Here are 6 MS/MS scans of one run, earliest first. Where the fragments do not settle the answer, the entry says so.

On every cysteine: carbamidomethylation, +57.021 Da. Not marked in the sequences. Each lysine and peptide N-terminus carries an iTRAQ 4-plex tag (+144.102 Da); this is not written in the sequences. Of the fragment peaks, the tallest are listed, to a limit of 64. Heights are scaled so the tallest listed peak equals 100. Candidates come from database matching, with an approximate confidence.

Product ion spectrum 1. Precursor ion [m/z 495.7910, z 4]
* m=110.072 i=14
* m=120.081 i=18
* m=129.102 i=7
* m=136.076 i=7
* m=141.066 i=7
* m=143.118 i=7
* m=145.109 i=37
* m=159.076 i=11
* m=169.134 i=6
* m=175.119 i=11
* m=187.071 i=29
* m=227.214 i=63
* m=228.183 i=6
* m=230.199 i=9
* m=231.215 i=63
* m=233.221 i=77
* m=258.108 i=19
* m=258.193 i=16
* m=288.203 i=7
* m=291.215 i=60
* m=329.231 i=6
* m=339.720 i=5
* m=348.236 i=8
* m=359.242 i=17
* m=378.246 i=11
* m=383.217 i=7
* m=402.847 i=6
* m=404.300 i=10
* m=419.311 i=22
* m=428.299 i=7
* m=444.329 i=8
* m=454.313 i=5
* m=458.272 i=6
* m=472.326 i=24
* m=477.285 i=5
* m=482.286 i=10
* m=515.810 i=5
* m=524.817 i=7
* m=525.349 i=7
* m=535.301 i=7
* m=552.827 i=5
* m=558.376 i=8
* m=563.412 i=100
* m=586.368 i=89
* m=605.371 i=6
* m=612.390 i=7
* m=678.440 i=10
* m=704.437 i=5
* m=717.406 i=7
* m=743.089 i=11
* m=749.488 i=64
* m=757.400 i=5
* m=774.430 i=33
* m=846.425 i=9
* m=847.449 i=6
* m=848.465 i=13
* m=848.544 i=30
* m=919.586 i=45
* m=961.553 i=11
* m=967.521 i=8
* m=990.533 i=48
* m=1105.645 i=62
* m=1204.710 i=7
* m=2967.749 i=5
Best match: ITLNMGVGEAVADKK at M+2
ID confidence: confident
Next best: none close
Formula: C78[13C]9H152N21[15N]3O25S
Peak annotations:
* m=110.072 i=14 = unknown
* m=120.081 i=18 = unknown
* m=129.102 i=7 = unknown
* m=136.076 i=7 = unknown
* m=141.066 i=7 = unknown
* m=143.118 i=7 = unknown
* m=145.109 i=37 = tag ion
* m=159.076 i=11 = internal-GE-CO
* m=169.134 i=6 = unknown
* m=175.119 i=11 = unknown
* m=187.071 i=29 = internal-GE
* m=227.214 i=63 = unknown
* m=228.183 i=6 = unknown
* m=230.199 i=9 = a1
* m=231.215 i=63 = unknown
* m=233.221 i=77 = unknown
* m=258.108 i=19 = internal-GEA
* m=258.193 i=16 = b1
* m=288.203 i=7 = unknown
* m=291.215 i=60 = y1
* m=329.231 i=6 = unknown
* m=339.720 i=5 = y3++
* m=348.236 i=8 = unknown
* m=359.242 i=17 = b2
* m=378.246 i=11 = unknown
* m=383.217 i=7 = unknown
* m=402.847 i=6 = unknown
* m=404.300 i=10 = unknown
* m=419.311 i=22 = unknown
* m=428.299 i=7 = unknown
* m=444.329 i=8 = a3
* m=454.313 i=5 = b3-H2O
* m=458.272 i=6 = unknown
* m=472.326 i=24 = b3
* m=477.285 i=5 = unknown
* m=482.286 i=10 = unknown
* m=515.810 i=5 = y7-H2O++
* m=524.817 i=7 = y7++
* m=525.349 i=7 = unknown
* m=535.301 i=7 = unknown
* m=552.827 i=5 = unknown
* m=558.376 i=8 = a4
* m=563.412 i=100 = y2
* m=586.368 i=89 = b4
* m=605.371 i=6 = unknown
* m=612.390 i=7 = unknown
* m=678.440 i=10 = y3
* m=704.437 i=5 = unknown
* m=717.406 i=7 = b5
* m=743.089 i=11 = unknown
* m=749.488 i=64 = unknown
* m=757.400 i=5 = b6-NH3
* m=774.430 i=33 = b6
* m=846.425 i=9 = unknown
* m=847.449 i=6 = unknown
* m=848.465 i=13 = unknown
* m=848.544 i=30 = y5
* m=919.586 i=45 = y6
* m=961.553 i=11 = unknown
* m=967.521 i=8 = unknown
* m=990.533 i=48 = unknown
* m=1105.645 i=62 = y8
* m=1204.710 i=7 = y9
* m=2967.749 i=5 = unknown

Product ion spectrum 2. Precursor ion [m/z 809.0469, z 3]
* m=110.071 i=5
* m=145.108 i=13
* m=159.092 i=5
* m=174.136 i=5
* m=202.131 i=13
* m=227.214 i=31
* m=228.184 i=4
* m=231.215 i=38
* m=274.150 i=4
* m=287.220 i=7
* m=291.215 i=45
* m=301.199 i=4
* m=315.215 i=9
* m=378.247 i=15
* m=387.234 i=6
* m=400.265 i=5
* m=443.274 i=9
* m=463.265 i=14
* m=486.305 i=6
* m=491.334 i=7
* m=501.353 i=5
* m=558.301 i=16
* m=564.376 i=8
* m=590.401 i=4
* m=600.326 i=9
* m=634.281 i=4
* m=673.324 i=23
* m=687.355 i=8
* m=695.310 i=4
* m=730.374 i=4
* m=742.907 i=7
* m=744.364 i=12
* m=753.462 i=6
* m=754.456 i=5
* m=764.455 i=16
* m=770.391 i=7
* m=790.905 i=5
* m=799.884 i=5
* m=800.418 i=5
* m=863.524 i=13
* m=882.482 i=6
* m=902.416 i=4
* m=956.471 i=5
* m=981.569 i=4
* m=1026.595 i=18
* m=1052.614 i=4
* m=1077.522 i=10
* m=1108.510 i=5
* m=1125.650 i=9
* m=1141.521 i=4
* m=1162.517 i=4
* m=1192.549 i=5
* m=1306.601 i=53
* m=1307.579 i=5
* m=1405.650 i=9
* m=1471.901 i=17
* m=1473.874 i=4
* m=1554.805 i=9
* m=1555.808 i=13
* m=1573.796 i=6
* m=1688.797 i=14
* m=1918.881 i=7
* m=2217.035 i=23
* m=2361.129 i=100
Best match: GIQDDAPNTLDVWM[Oxidation]SHGDK and a sodium ion in place of a proton (+21.982 Da), position not fixed by the fragments
ID confidence: fairly confident
Next best: none close
Peak annotations:
* m=110.071 i=5 = imm. H
* m=145.108 i=13 = tag ion
* m=159.092 i=5 = imm. W
* m=174.136 i=5 = a1
* m=202.131 i=13 = b1
* m=227.214 i=31 = unknown
* m=228.184 i=4 = unknown
* m=231.215 i=38 = unknown
* m=274.150 i=4 = unknown
* m=287.220 i=7 = a2
* m=291.215 i=45 = y1
* m=301.199 i=4 = unknown
* m=315.215 i=9 = b2
* m=378.247 i=15 = unknown
* m=387.234 i=6 = unknown
* m=400.265 i=5 = unknown
* m=443.274 i=9 = b3
* m=463.265 i=14 = y3
* m=486.305 i=6 = unknown
* m=491.334 i=7 = unknown
* m=501.353 i=5 = unknown
* m=558.301 i=16 = b4
* m=564.376 i=8 = unknown
* m=590.401 i=4 = unknown
* m=600.326 i=9 = y4
* m=634.281 i=4 = unknown
* m=673.324 i=23 = b5
* m=687.355 i=8 = y5
* m=695.310 i=4 = unknown
* m=730.374 i=4 = unknown
* m=742.907 i=7 = unknown
* m=744.364 i=12 = b6
* m=753.462 i=6 = unknown
* m=754.456 i=5 = unknown
* m=764.455 i=16 = unknown
* m=770.391 i=7 = y6-CH4SO
* m=790.905 i=5 = unknown
* m=799.884 i=5 = unknown
* m=800.418 i=5 = unknown
* m=863.524 i=13 = unknown
* m=882.482 i=6 = unknown
* m=902.416 i=4 = unknown
* m=956.471 i=5 = y7-CH4SO
* m=981.569 i=4 = unknown
* m=1026.595 i=18 = unknown
* m=1052.614 i=4 = unknown
* m=1077.522 i=10 = unknown
* m=1108.510 i=5 = unknown
* m=1125.650 i=9 = unknown
* m=1141.521 i=4 = unknown
* m=1162.517 i=4 = unknown
* m=1192.549 i=5 = y9-CH4SO
* m=1306.601 i=53 = b11
* m=1307.579 i=5 = unknown
* m=1405.650 i=9 = unknown
* m=1471.901 i=17 = unknown
* m=1473.874 i=4 = unknown
* m=1554.805 i=9 = unknown
* m=1555.808 i=13 = unknown
* m=1573.796 i=6 = unknown
* m=1688.797 i=14 = unknown
* m=1918.881 i=7 = unknown
* m=2217.035 i=23 = unknown
* m=2361.129 i=100 = unknown

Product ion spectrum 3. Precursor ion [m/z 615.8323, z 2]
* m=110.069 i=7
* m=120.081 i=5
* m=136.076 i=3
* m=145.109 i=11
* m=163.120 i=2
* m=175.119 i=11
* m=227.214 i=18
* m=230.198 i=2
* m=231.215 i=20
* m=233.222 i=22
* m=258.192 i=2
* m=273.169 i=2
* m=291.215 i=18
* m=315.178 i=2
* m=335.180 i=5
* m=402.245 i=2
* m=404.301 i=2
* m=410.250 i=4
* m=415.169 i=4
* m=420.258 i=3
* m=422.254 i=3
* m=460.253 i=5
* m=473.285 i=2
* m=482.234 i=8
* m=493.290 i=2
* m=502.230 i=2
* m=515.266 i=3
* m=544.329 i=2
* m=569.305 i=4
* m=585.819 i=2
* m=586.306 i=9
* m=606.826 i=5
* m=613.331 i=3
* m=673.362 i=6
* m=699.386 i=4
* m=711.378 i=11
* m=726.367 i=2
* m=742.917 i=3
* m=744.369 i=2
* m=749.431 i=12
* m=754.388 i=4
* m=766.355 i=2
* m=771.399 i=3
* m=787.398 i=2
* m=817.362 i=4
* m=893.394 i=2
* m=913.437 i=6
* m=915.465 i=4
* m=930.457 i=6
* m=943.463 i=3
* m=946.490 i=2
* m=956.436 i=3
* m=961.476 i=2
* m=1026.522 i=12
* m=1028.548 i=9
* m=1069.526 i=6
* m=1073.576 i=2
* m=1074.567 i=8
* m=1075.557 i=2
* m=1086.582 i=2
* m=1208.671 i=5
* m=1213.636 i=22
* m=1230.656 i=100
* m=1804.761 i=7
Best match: LSDYGLQLR and a sodium ion in place of a proton (+21.982 Da), position not fixed by the fragments
ID confidence: tentative
Next best: none close
Peak annotations:
* m=110.069 i=7 = unknown
* m=120.081 i=5 = unknown
* m=136.076 i=3 = imm. Y
* m=145.109 i=11 = tag ion
* m=163.120 i=2 = unknown
* m=175.119 i=11 = y1
* m=227.214 i=18 = unknown
* m=230.198 i=2 = a1
* m=231.215 i=20 = unknown
* m=233.222 i=22 = unknown
* m=258.192 i=2 = b1
* m=273.169 i=2 = unknown
* m=291.215 i=18 = unknown
* m=315.178 i=2 = unknown
* m=335.180 i=5 = unknown
* m=402.245 i=2 = unknown
* m=404.301 i=2 = unknown
* m=410.250 i=4 = unknown
* m=415.169 i=4 = unknown
* m=420.258 i=3 = unknown
* m=422.254 i=3 = unknown
* m=460.253 i=5 = unknown
* m=473.285 i=2 = unknown
* m=482.234 i=8 = b3
* m=493.290 i=2 = unknown
* m=502.230 i=2 = unknown
* m=515.266 i=3 = unknown
* m=544.329 i=2 = unknown
* m=569.305 i=4 = unknown
* m=585.819 i=2 = unknown
* m=586.306 i=9 = unknown
* m=606.826 i=5 = prec-H2O++
* m=613.331 i=3 = unknown
* m=673.362 i=6 = unknown
* m=699.386 i=4 = unknown
* m=711.378 i=11 = unknown
* m=726.367 i=2 = unknown
* m=742.917 i=3 = unknown
* m=744.369 i=2 = unknown
* m=749.431 i=12 = y6
* m=754.388 i=4 = unknown
* m=766.355 i=2 = unknown
* m=771.399 i=3 = unknown
* m=787.398 i=2 = unknown
* m=817.362 i=4 = unknown
* m=893.394 i=2 = unknown
* m=913.437 i=6 = unknown
* m=915.465 i=4 = a7
* m=930.457 i=6 = unknown
* m=943.463 i=3 = b7
* m=946.490 i=2 = unknown
* m=956.436 i=3 = y8-NH3
* m=961.476 i=2 = unknown
* m=1026.522 i=12 = unknown
* m=1028.548 i=9 = unknown
* m=1069.526 i=6 = unknown
* m=1073.576 i=2 = unknown
* m=1074.567 i=8 = unknown
* m=1075.557 i=2 = unknown
* m=1086.582 i=2 = unknown
* m=1208.671 i=5 = unknown
* m=1213.636 i=22 = unknown
* m=1230.656 i=100 = prec
* m=1804.761 i=7 = unknown

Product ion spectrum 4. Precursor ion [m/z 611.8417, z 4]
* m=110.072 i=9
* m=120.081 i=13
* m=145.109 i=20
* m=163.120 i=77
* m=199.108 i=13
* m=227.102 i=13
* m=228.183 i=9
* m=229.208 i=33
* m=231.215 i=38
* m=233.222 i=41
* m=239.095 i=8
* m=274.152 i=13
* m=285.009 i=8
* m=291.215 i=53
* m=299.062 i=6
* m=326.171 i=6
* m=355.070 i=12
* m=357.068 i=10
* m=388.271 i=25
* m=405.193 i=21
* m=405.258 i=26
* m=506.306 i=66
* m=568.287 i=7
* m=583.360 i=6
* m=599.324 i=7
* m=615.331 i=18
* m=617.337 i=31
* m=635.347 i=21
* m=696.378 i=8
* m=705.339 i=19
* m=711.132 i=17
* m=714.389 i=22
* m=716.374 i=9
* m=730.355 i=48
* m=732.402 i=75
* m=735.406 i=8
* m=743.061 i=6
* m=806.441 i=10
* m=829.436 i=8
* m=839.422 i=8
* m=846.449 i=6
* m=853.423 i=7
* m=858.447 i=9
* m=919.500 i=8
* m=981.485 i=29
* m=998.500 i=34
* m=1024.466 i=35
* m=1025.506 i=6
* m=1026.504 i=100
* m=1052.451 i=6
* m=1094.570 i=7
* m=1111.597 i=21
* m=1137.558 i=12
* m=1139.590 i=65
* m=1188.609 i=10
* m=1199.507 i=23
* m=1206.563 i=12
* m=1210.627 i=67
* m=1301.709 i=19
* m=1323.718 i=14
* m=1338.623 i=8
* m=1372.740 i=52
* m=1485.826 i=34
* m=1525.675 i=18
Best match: IPLDQ[Deamidated]AALIEPLSVGHHAYVR
ID confidence: doubtful
Next best: IPLDQAALIEPLSVGHHAYVR at M+1, doubtful; EDLQPVFSFKIRGAYNK, doubtful
Peak annotations (top candidate):
* m=110.072 i=9 = imm. H
* m=120.081 i=13 = unknown
* m=145.109 i=20 = tag ion
* m=163.120 i=77 = unknown
* m=199.108 i=13 = unknown
* m=227.102 i=13 = unknown
* m=228.183 i=9 = unknown
* m=229.208 i=33 = unknown
* m=231.215 i=38 = unknown
* m=233.222 i=41 = unknown
* m=239.095 i=8 = unknown
* m=274.152 i=13 = unknown
* m=285.009 i=8 = unknown
* m=291.215 i=53 = unknown
* m=299.062 i=6 = unknown
* m=326.171 i=6 = unknown
* m=355.070 i=12 = unknown
* m=357.068 i=10 = unknown
* m=388.271 i=25 = unknown
* m=405.193 i=21 = unknown
* m=405.258 i=26 = unknown
* m=506.306 i=66 = unknown
* m=568.287 i=7 = unknown
* m=583.360 i=6 = b4
* m=599.324 i=7 = unknown
* m=615.331 i=18 = unknown
* m=617.337 i=31 = unknown
* m=635.347 i=21 = unknown
* m=696.378 i=8 = unknown
* m=705.339 i=19 = unknown
* m=711.132 i=17 = unknown
* m=714.389 i=22 = unknown
* m=716.374 i=9 = unknown
* m=730.355 i=48 = unknown
* m=732.402 i=75 = unknown
* m=735.406 i=8 = unknown
* m=743.061 i=6 = unknown
* m=806.441 i=10 = unknown
* m=829.436 i=8 = unknown
* m=839.422 i=8 = y7
* m=846.449 i=6 = unknown
* m=853.423 i=7 = unknown
* m=858.447 i=9 = unknown
* m=919.500 i=8 = unknown
* m=981.485 i=29 = unknown
* m=998.500 i=34 = unknown
* m=1024.466 i=35 = unknown
* m=1025.506 i=6 = unknown
* m=1026.504 i=100 = unknown
* m=1052.451 i=6 = unknown
* m=1094.570 i=7 = unknown
* m=1111.597 i=21 = unknown
* m=1137.558 i=12 = unknown
* m=1139.590 i=65 = unknown
* m=1188.609 i=10 = unknown
* m=1199.507 i=23 = unknown
* m=1206.563 i=12 = unknown
* m=1210.627 i=67 = unknown
* m=1301.709 i=19 = unknown
* m=1323.718 i=14 = unknown
* m=1338.623 i=8 = unknown
* m=1372.740 i=52 = unknown
* m=1485.826 i=34 = unknown
* m=1525.675 i=18 = unknown

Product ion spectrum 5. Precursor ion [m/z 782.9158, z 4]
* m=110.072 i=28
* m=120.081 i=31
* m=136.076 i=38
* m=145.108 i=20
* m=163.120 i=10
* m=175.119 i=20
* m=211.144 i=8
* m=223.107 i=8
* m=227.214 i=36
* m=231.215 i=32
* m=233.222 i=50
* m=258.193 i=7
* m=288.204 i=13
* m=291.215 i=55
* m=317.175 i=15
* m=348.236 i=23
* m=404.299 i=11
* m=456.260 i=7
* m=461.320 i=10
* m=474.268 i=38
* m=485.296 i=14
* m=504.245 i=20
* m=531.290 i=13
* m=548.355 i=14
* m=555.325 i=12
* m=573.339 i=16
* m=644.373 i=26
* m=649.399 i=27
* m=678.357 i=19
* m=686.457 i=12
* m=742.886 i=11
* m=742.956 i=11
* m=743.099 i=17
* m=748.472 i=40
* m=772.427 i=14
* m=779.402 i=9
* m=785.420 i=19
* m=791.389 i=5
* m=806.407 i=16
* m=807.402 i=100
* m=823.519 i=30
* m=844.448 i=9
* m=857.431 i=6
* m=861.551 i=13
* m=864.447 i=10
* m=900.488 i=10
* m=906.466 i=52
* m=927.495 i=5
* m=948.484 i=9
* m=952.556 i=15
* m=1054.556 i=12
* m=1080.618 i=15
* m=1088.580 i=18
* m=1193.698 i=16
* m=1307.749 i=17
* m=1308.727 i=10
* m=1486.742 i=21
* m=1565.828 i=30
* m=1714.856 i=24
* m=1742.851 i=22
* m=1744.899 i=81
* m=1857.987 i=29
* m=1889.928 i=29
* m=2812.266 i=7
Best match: LTN[Deamidated]GFEVISYIGGEGHNLQEHSVVLIR at M+2
ID confidence: fairly confident
Next best: none close
Formula: C137[13C]3H220N37[15N]O43
Peak annotations:
* m=110.072 i=28 = imm. H
* m=120.081 i=31 = imm. F
* m=136.076 i=38 = imm. Y
* m=145.108 i=20 = tag ion
* m=163.120 i=10 = unknown
* m=175.119 i=20 = y1
* m=211.144 i=8 = unknown
* m=223.107 i=8 = unknown
* m=227.214 i=36 = unknown
* m=231.215 i=32 = unknown
* m=233.222 i=50 = unknown
* m=258.193 i=7 = b1
* m=288.204 i=13 = y2
* m=291.215 i=55 = unknown
* m=317.175 i=15 = unknown
* m=348.236 i=23 = unknown
* m=404.299 i=11 = unknown
* m=456.260 i=7 = b3-H2O
* m=461.320 i=10 = unknown
* m=474.268 i=38 = b3
* m=485.296 i=14 = unknown
* m=504.245 i=20 = unknown
* m=531.290 i=13 = b4
* m=548.355 i=14 = unknown
* m=555.325 i=12 = unknown
* m=573.339 i=16 = unknown
* m=644.373 i=26 = unknown
* m=649.399 i=27 = unknown
* m=678.357 i=19 = b5
* m=686.457 i=12 = y6
* m=742.886 i=11 = unknown
* m=742.956 i=11 = unknown
* m=743.099 i=17 = unknown
* m=748.472 i=40 = unknown
* m=772.427 i=14 = unknown
* m=779.402 i=9 = a6
* m=785.420 i=19 = unknown
* m=791.389 i=5 = unknown
* m=806.407 i=16 = unknown
* m=807.402 i=100 = b6
* m=823.519 i=30 = y7
* m=844.448 i=9 = y15++
* m=857.431 i=6 = unknown
* m=861.551 i=13 = unknown
* m=864.447 i=10 = y16-NH3++
* m=900.488 i=10 = unknown
* m=906.466 i=52 = b7
* m=927.495 i=5 = unknown
* m=948.484 i=9 = unknown
* m=952.556 i=15 = y8
* m=1054.556 i=12 = y19++
* m=1080.618 i=15 = y9
* m=1088.580 i=18 = b9-H2O
* m=1193.698 i=16 = y10
* m=1307.749 i=17 = y11
* m=1308.727 i=10 = unknown
* m=1486.742 i=21 = unknown
* m=1565.828 i=30 = unknown
* m=1714.856 i=24 = unknown
* m=1742.851 i=22 = unknown
* m=1744.899 i=81 = y16
* m=1857.987 i=29 = y17
* m=1889.928 i=29 = unknown
* m=2812.266 i=7 = unknown

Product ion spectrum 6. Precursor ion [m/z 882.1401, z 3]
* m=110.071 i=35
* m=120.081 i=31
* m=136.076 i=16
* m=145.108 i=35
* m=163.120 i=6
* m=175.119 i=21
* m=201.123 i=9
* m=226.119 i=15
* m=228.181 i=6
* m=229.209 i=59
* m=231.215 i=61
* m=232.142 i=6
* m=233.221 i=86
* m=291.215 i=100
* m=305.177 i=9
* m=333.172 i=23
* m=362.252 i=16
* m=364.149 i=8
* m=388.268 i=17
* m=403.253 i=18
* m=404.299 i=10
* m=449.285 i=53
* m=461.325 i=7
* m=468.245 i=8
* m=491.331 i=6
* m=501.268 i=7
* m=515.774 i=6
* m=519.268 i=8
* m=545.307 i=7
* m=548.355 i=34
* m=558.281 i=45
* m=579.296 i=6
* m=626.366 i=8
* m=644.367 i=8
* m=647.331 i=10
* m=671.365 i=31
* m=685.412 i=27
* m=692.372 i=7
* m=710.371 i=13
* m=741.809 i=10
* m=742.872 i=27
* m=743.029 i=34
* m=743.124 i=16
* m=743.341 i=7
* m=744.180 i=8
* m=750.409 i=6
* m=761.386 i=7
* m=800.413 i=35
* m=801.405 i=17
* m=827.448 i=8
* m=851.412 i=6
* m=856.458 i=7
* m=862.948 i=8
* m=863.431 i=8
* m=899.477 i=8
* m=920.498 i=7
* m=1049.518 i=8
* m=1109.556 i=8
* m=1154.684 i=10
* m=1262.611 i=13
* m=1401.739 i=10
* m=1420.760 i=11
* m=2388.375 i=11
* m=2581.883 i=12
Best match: GMPQIEVTFDIDANGILHVSAK at M+1
ID confidence: leaning
Next best: GMPQIEVTFDIDAN[Deamidated]GILHVSAK, doubtful
Peak annotations (top candidate):
* m=110.071 i=35 = imm. H
* m=120.081 i=31 = imm. F
* m=136.076 i=16 = unknown
* m=145.108 i=35 = tag ion
* m=163.120 i=6 = unknown
* m=175.119 i=21 = unknown
* m=201.123 i=9 = unknown
* m=226.119 i=15 = unknown
* m=228.181 i=6 = unknown
* m=229.209 i=59 = unknown
* m=231.215 i=61 = unknown
* m=232.142 i=6 = unknown
* m=233.221 i=86 = unknown
* m=291.215 i=100 = y1
* m=305.177 i=9 = a2
* m=333.172 i=23 = b2
* m=362.252 i=16 = y2
* m=364.149 i=8 = internal-TFD
* m=388.268 i=17 = unknown
* m=403.253 i=18 = unknown
* m=404.299 i=10 = unknown
* m=449.285 i=53 = y3
* m=461.325 i=7 = unknown
* m=468.245 i=8 = internal-PQIE
* m=491.331 i=6 = unknown
* m=501.268 i=7 = unknown
* m=515.774 i=6 = unknown
* m=519.268 i=8 = unknown
* m=545.307 i=7 = unknown
* m=548.355 i=34 = y4
* m=558.281 i=45 = b4
* m=579.296 i=6 = unknown
* m=626.366 i=8 = unknown
* m=644.367 i=8 = unknown
* m=647.331 i=10 = unknown
* m=671.365 i=31 = b5
* m=685.412 i=27 = y5
* m=692.372 i=7 = unknown
* m=710.371 i=13 = unknown
* m=741.809 i=10 = unknown
* m=742.872 i=27 = unknown
* m=743.029 i=34 = unknown
* m=743.124 i=16 = unknown
* m=743.341 i=7 = unknown
* m=744.180 i=8 = unknown
* m=750.409 i=6 = unknown
* m=761.386 i=7 = unknown
* m=800.413 i=35 = b6
* m=801.405 i=17 = unknown
* m=827.448 i=8 = unknown
* m=851.412 i=6 = unknown
* m=856.458 i=7 = unknown
* m=862.948 i=8 = unknown
* m=863.431 i=8 = unknown
* m=899.477 i=8 = b7
* m=920.498 i=7 = unknown
* m=1049.518 i=8 = unknown
* m=1109.556 i=8 = unknown
* m=1154.684 i=10 = unknown
* m=1262.611 i=13 = b10
* m=1401.739 i=10 = unknown
* m=1420.760 i=11 = unknown
* m=2388.375 i=11 = unknown
* m=2581.883 i=12 = unknown

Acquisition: Sample from Neisseria gonorrhoeae. The sample: material: cells; medium: GC agar; time: 20 h growth; extract: whole-cell lysate, tryptic peptides; itraq channels: reference strain ATCC 49226 (114) and three cephalosporin-resistant clinical isolates (115, 116, 117). Enzyme used for proteolysis: trypsin. The instrument in this experiment was Q Exactive.